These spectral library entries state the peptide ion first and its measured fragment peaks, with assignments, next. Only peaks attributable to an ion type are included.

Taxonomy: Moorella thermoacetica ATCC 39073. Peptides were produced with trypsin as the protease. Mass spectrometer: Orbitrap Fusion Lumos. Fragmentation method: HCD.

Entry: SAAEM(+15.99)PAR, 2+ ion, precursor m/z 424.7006
131.082	97 a2
158.093	4 y1-NH3
159.077	50 b2
175.119	31 y1
212.103	3 b3-H2O
213.627	3 y4-CH4SO^2
230.114	11 b3
245.626	4 y4^2
246.157	3 y2
326.182	16 y3-NH3
330.111	3 internal AEM(+15.99)-H2O
343.209	68 y3
348.122	3 internal AEM(+15.99)
359.157	3 b4
392.699	4 precursor-CH4SO^2
490.245	36 y4
555.290	42 y5-CH4SO
601.279	5 y5-H2O
619.288	22 y5
626.327	100 y6-CH4SO
690.326	31 y6
697.365	7 y7-CH4SO
Reliability: confident, 99%

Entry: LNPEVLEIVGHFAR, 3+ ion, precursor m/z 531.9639
120.081	53 immonium F
175.119	27 y1
200.139	22 a2
211.108	36 b2-NH3
228.134	100 b2
326.172	52 internal PEV
393.227	17 y3
456.254	90 y12^3
521.300	17 y9^2
568.298	31 internal PEVLE
570.831	25 y10^2
587.307	66 y5
666.383	17 b6
683.877	54 y12^2
686.374	58 y6
799.460	42 y7
928.500	65 y8
1041.585	47 y9
1140.653	24 y10
Reliability: confident, 99%

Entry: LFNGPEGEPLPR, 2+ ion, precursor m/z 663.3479
120.081	41 immonium F
175.119	23 y1
233.165	81 a2
261.160	30 b2
272.172	7 y2
284.125	5 internal GPE
358.172	3 b3-NH3
375.199	39 b3
413.168	6 internal PEGE
447.737	10 y8^2
476.246	3 y9^2
482.310	25 y4
611.349	4 y5
658.315	14 b6
668.374	20 y6
715.337	100 b7
797.422	6 y7
894.469	24 y8
951.491	29 y9
1048.506	9 y10-NH3
Reliability: confident, 99%